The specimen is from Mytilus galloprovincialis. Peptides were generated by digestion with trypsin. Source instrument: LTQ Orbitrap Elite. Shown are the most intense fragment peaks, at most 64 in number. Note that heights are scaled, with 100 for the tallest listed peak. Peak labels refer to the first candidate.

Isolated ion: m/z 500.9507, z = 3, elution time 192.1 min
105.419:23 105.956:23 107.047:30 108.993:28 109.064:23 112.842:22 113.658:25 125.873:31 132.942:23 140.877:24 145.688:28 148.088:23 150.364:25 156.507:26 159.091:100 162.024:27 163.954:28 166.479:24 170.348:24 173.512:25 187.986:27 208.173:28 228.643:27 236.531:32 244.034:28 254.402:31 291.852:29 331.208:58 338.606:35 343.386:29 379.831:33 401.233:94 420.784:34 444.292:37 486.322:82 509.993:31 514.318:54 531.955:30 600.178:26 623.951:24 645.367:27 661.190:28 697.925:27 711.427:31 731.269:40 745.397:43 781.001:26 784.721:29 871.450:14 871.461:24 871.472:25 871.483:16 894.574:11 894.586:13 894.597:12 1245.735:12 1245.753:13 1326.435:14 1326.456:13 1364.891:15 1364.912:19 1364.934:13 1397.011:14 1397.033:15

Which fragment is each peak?
W immonium at 159.091; y3 at 331.208; b2 at 401.233; y4 at 444.292; a3 at 486.322; b3 at 514.318; y6 at 745.397; b6 at 871.472

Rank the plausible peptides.
(+229.16)-GNILEDWLVGR
P(correct): 99%
Other contenders: nothing close

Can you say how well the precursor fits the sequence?
Calc. m/z 500.9506, error +0.2 ppm.

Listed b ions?
b2, b3 and b6.